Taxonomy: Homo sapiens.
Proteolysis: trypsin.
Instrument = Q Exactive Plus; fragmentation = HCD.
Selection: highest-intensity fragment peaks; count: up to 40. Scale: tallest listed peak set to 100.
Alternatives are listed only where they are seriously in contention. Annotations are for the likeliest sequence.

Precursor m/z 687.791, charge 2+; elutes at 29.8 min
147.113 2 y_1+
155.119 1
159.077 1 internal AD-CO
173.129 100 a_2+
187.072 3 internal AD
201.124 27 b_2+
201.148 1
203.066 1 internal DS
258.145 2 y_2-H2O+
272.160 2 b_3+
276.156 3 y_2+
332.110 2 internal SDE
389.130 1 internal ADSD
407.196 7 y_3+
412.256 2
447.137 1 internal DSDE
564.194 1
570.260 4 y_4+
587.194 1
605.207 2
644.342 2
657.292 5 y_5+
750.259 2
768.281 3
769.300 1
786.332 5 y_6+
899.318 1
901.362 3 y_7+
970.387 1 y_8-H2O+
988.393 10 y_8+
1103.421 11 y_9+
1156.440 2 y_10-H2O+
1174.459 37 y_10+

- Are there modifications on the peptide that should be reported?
  No, nothing to report.

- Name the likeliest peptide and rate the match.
  TVADSDESYMEK
Estimated probability: 99%
Other candidates: none close